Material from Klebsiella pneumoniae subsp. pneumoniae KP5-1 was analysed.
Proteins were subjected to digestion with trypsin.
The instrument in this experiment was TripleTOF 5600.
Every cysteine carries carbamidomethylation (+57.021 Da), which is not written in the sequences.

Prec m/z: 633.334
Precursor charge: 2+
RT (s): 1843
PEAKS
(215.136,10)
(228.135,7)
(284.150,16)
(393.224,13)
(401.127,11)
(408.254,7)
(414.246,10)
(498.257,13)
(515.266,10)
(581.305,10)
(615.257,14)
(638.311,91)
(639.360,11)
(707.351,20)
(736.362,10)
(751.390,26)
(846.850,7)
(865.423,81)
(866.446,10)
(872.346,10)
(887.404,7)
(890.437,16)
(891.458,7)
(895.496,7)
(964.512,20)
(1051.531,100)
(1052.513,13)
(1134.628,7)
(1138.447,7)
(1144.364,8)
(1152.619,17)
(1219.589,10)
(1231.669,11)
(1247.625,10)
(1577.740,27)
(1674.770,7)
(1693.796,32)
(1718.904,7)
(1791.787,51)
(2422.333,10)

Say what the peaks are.
215.136 = b2 | 228.135 = NI internal | 284.150 = b3-H2O | 393.224 = y3 | 498.257 = b5-NH3 | 515.266 = b5 | 581.305 = y5 | 638.311 = y6 | 751.390 = y7 | 865.423 = y8 | 964.512 = y9 | 1051.531 = y10 | 1152.619 = y11

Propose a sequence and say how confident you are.
ITSVNIGGMAFR
Match confidence: near certain